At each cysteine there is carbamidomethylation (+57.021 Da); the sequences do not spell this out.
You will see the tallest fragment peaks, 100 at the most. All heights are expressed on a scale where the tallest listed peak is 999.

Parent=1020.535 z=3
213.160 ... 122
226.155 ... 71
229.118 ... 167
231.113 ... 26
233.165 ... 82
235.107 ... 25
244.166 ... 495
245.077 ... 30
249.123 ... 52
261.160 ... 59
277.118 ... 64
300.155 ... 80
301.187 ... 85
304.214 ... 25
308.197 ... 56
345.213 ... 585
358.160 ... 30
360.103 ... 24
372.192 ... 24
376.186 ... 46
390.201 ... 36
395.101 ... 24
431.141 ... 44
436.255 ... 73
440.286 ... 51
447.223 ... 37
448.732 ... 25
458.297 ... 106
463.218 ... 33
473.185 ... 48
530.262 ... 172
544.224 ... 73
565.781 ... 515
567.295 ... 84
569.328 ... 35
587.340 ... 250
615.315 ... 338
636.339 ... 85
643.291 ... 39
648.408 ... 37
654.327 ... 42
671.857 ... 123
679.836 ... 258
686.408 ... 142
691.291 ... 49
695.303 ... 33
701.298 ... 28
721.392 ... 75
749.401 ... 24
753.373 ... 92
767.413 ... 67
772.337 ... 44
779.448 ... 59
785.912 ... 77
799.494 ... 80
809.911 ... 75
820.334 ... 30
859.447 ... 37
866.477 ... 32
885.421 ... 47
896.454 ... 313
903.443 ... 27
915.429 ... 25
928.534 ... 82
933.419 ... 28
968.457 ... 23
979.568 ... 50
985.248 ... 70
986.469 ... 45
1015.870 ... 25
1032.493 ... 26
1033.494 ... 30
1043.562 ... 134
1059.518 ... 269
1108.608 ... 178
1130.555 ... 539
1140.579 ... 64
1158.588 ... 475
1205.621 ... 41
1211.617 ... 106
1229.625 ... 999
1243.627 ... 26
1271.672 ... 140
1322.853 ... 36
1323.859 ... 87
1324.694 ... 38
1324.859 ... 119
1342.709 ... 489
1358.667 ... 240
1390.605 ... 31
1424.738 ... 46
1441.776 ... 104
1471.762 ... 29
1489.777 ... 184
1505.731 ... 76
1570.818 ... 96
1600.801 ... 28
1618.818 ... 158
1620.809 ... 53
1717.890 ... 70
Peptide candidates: {"LVPPIQMSLEYAVEFIADDELVELTPK": "near certain"}
Modifications: none
Cleavages seen: 21 of 26
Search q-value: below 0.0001
Source protein: Large ribosomal subunit assembly factor BipA (typA, Q0K9D1)
Location: 558-584
Organism: Cupriavidus necator
Order not shown by the fragments: L1-V2, P3-Q6, P26-K27
Peak labels:
b2 213.160
y2-H2O 226.155
internal VE 229.118
internal FI-CO 233.165
internal YA 235.107
y2 244.166
internal DE 245.077
internal EF-CO 249.123
internal FI 261.160
internal EF 277.118
internal AVE 300.155
internal PPI 308.197
y3 345.213
internal DEL 358.160
internal DDE 360.103
internal EFI-H2O 372.192
internal VEF 376.186
internal EFI 390.201
internal ADDE 431.141
internal PPIQ 436.255
y4-H2O 440.286
internal AVEF 447.223
y4 458.297
internal EYAV 463.218
internal DDEL 473.185
internal PPIQM 567.295
y5-H2O 569.328
y5 587.340
y11^2+ 615.315
b6 648.408
internal PPIQMS 654.327
y12^2+ 671.857
y6 686.408
b7 779.448
y7 799.494
y14^2+ 809.911
y15^2+ 859.447
b8 866.477
y8 928.534
b9 979.568
y9 1043.562
b10 1108.608
y10-H2O 1140.579
y10 1158.588
y11-H2O 1211.617
y11 1229.625
b11 1271.672
b12-H2O 1324.694
b12 1342.709
b13-NH3 1424.738
b13 1441.776
y13-H2O 1471.762
y13 1489.777
b14 1570.818
y14-H2O 1600.801
y14 1618.818
b15 1717.890

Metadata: organism=Cupriavidus necator H16. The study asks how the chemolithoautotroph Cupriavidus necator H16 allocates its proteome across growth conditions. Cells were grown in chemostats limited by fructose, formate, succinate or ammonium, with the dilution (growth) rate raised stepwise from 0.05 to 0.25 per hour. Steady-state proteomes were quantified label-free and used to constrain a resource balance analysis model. Experimental condition: strain: H16 (DSM 428); genome: GCA_000009285.2; material: whole cells; setting: chemostat steady state; medium: minimal medium, ammonium limitation (fructose carbon source); dilution rate: 0.25 per hour. Digestion enzyme: trypsin. How were the spectra acquired? On Q Exactive HF, using HCD.